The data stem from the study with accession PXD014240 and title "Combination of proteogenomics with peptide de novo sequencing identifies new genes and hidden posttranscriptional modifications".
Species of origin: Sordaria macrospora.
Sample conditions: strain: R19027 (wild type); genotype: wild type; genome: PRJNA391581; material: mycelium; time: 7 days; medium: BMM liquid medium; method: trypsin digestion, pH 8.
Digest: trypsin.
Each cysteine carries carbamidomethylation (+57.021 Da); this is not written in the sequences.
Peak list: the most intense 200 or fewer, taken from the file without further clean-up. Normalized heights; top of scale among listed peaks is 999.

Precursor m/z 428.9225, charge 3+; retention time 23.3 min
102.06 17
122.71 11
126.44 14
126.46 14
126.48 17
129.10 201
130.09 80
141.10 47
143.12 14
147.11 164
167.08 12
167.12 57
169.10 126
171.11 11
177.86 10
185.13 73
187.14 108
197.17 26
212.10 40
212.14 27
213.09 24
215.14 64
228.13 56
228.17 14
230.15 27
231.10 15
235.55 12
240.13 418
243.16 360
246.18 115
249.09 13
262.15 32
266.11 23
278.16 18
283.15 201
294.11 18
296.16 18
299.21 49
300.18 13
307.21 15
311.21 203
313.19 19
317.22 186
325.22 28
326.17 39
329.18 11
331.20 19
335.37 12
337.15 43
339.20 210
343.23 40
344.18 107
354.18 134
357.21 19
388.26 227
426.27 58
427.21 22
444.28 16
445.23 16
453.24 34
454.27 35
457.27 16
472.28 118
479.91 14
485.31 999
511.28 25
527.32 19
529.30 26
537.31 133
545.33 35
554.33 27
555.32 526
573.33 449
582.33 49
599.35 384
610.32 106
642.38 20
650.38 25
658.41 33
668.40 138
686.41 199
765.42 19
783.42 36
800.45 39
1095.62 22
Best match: KTIETLNPAAVK
Probability: 0.99
Alternatives: none found
Modifications: none | Calculated mass: 1283.7449 Da | Explained intensity: 81% | Backbone bonds with an ion: 10 of 11 | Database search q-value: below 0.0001 | Organism: Sordaria macrospora
Interpreted peaks: y1 +K = 147.11 | y2 +V = 246.18 | y3 +A = 317.22 | y4 +A = 388.26 | y5 +P = 485.31 | y5(2+) = 243.16 | y6 +N = 599.35 | y6(2+) = 300.18 | b2 +KT = 230.15 | b3 +I = 343.23 | b4 +E = 472.28 | b5 +T = 573.33 | b6 +L = 686.41 | b7 +N = 800.45 | y1-18 = 129.10 | y1-17 = 130.09 | y2-18 = 228.17 | y3-18 = 299.21 | y6-17 = 582.33 | b2-18 = 212.14 | b3-18 = 325.22 | b4-18 = 454.27 | b5-18 = 555.32 | b5-18(2+) = 278.16 | b6-18 = 668.40 | b7-17 = 783.42 | b10-18(2+) = 511.28 | a4 = 444.28 | a5 = 545.33 | a6 = 658.41 | int(PA-28) = 141.10 | int(AV-28) = 143.12 | int(PA) = 169.10 | int(AV) = 171.11 | int(TI-28) = 187.14 | int(NP) = 212.10 | int(ET-18) = 213.09 | int(TI) = 215.14 | int(LN) = 228.13 | int(ET) = 231.10 | int(PAA) = 240.13 | int(TIE-18) = 326.17 | int(TLN) = 329.18 | int(PAAV) = 339.20 | int(TIE) = 344.18 | int(NPAA) = 354.18 | int(TIET) = 445.23 | E immonium = 102.06